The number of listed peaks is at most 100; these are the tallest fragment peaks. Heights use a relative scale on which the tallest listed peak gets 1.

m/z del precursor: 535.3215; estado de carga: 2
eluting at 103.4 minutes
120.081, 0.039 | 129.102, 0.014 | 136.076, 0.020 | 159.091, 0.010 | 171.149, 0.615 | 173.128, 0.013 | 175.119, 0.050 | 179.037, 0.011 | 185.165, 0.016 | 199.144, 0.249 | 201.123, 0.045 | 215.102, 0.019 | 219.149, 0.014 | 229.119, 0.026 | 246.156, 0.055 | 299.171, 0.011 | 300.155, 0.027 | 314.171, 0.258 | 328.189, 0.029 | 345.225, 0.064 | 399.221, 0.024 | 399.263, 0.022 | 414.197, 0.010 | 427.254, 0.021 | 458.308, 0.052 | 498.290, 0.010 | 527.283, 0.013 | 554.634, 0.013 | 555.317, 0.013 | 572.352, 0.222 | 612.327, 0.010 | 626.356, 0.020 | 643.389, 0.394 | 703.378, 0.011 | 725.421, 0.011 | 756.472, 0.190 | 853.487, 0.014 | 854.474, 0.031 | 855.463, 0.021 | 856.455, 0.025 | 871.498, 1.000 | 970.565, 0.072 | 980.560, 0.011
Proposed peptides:
#1 VVDLANLVAR [99%]
PTMs: none | Chemical formula: C47H84N14O14 | Precursor error: -0.7 ppm | Explained intensity: 93% | Bond coverage: 9 of 9 | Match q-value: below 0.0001 | Residues the ladder does not order: none
Identified fragments: 871.498 y8+, 171.149 a2+, 643.389 y6+, 314.171 b3+, 199.144 b2+, 572.352 y5+, 756.472 y7+, 970.565 y9+, 345.225 y3+, 246.156 y2+, 458.308 y4+, 175.119 y1+, 201.123 int. DL-CO, 854.474 y8-NH3+, 328.189 int. VDL, 300.155 int. DLA, 229.119 int. DL, 399.221 int. VDLA, 399.263 a4+, 427.254 b4+, 626.356 y6-NH3+, 215.102 int. VD, 853.487 y8-H2O+, 299.171 int. LAN, 725.421 b7+, 498.290 b5+, 414.197 int. DLAN

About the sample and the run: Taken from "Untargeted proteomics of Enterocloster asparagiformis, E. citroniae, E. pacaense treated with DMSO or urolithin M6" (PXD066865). Experimental condition: material: cell lysate; treatment: vehicle (DMSO); time: 4 h. Enzymatic digestion was performed using trypsin. Instrument: Orbitrap Fusion.